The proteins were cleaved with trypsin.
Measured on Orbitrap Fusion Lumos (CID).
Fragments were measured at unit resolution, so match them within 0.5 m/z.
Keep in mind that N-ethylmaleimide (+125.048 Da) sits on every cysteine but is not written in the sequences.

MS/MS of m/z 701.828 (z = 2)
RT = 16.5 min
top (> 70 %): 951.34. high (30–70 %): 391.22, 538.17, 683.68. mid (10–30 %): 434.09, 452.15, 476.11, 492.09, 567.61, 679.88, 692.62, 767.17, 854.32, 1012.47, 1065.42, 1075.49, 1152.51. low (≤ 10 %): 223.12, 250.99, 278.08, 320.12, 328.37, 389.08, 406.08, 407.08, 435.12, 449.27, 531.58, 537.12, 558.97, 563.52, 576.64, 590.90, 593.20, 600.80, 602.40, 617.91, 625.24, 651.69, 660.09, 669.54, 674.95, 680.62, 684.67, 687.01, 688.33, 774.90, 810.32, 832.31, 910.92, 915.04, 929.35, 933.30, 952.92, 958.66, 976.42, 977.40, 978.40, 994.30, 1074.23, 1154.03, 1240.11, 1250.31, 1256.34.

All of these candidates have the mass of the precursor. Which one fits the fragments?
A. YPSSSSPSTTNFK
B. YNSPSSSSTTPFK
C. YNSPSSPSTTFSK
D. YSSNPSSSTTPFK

D (YSSNPSSSTTPFK).

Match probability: 99%
Peak identities: 223.12 (a2), 250.99 (b2), 320.12 (b3-18), 391.22 (y3), 434.09 (b4-18), 452.15 (b4), 476.11 (y9^2), 492.09 (y4), 567.61 (y11-18^2), 576.64 (y11^2), 593.20 (y5), 692.62 (p-18^2), 767.17 (y7), 810.32 (b8), 854.32 (y8), 933.30 (y9-18), 951.34 (y9), 994.30 (b10-18), 1012.47 (b10), 1065.42 (y10), 1152.51 (y11), 1256.34 (b12)